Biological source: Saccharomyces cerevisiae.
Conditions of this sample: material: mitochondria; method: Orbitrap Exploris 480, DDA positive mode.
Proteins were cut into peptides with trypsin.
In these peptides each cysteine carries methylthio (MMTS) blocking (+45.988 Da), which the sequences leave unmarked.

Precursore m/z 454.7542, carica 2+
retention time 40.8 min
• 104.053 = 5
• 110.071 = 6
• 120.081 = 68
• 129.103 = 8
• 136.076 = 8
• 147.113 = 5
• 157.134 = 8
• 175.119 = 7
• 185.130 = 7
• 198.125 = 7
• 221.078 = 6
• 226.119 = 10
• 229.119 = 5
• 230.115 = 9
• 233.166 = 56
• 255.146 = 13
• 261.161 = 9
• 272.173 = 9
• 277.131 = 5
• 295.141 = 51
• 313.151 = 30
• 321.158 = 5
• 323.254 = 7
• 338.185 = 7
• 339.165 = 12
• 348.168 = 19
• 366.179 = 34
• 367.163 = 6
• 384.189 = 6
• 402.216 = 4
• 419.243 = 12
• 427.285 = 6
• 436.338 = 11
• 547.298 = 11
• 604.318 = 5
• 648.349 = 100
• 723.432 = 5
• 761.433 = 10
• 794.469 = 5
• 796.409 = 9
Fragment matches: 120.081: immonium F | 175.119: y1 | 230.115: internal TQ | 233.166: a2 | 255.146: y2-17 | 261.161: b2 | 272.173: y2 | 402.216: y3-17 | 419.243: y3 | 547.298: y4 | 648.349: y5 | 761.433: y6
Peptide matches:
  FITQFPR 99%
Theoretical neutral mass: 907.4916 Da; Mass error: +2.5 ppm; Explained intensity: 51%; Source protein: tRNA pseudouridine(31) synthase (PUS6, P53294); Species: Saccharomyces cerevisiae; Measured neutral mass: 907.494 Da; Order not fixed by the main ion series: none